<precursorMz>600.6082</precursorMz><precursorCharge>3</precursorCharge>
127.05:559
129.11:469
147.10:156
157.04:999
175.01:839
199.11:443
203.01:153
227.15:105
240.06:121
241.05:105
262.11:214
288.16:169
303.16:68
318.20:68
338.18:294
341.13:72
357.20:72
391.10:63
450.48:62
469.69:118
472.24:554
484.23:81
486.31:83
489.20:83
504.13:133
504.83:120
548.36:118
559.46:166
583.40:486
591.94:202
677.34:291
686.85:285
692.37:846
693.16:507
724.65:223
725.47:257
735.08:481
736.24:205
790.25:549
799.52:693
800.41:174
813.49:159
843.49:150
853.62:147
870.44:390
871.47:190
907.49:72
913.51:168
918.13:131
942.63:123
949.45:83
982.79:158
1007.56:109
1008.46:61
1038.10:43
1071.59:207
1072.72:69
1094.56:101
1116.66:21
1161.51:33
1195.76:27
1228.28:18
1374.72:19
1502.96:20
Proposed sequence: AMEDGTTSHGGPGLWQR, 99%
Theoretical neutral mass: 1798.8057 Da
Backbone bonds with an ion: 10 of 16
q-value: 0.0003
Protein match: RIKEN cDNA 4933427D14 gene (4933427D14Rik, A0A0N4SUT6)
Location: 337-353
Protein's organism: Mus musculus
Measured neutral mass: 1798.803 Da
Peak identities: y2 = 303.16 | y3 = 489.20 | y8 = 870.44 | y9 = 1007.56 | y10 = 1094.56 | y11 = 1195.76 | y13++ = 677.34 | y14++ = 735.08 | y15++ = 799.52 | b2 = 203.01 | b5 = 504.13 | y1-H2O = 157.04 | y3-NH3 = 472.24 | b5-H2O = 486.31 | y1 or a2 = 175.01 | y7 or b16++ = 813.49 | y8 iso1 = 871.47 | y9 iso1 = 1008.46

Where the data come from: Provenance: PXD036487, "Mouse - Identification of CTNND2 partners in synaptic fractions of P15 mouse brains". The sample was taken from Mus musculus. Enzyme: trypsin. Data were collected with HCD fragmentation on Orbitrap Fusion. Expect fragment mass errors of up to 0.5 m/z.